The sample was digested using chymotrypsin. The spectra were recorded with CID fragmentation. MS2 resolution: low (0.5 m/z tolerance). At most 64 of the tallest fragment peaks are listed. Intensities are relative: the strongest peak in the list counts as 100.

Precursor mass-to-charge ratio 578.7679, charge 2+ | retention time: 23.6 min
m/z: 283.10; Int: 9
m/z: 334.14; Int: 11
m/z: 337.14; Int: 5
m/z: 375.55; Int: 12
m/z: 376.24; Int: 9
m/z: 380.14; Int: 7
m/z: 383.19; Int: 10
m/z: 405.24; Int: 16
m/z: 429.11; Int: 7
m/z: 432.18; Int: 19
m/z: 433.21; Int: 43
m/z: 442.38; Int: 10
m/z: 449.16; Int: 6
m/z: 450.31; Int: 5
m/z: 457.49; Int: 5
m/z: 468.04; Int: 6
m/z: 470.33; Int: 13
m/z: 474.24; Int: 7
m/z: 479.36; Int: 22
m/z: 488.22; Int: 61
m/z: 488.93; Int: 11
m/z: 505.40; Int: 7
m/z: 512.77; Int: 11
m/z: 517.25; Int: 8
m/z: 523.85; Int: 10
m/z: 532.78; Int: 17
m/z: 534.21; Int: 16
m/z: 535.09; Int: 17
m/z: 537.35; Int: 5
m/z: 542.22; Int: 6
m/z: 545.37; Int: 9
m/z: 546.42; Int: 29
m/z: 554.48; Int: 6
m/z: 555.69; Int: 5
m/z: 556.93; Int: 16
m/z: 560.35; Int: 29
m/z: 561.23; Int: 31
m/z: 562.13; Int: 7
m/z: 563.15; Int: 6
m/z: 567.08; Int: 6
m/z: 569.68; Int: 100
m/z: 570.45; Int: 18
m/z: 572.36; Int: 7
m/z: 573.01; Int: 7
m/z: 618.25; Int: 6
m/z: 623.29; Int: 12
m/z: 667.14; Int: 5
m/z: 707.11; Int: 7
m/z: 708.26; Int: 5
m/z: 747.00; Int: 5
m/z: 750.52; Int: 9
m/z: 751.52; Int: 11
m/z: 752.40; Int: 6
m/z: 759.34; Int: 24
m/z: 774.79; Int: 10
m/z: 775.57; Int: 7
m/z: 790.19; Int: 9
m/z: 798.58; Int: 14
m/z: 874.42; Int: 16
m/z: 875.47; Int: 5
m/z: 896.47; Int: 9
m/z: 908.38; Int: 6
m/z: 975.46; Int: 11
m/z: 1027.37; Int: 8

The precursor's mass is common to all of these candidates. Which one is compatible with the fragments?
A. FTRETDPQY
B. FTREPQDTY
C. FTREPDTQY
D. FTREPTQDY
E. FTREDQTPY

Selected: B, FTREPQDTY.

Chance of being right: 99%
Interpreted peaks:
y2 283.10
y5 623.29
y7 908.38
y8++ 505.40
b3 405.24
b4 534.21
b6 759.34
b7 874.42
b8 975.46
b8++ 488.22
y3-H2O 380.14
b4-NH3 517.25
p-H2O++ 569.68
b7 M+1 875.47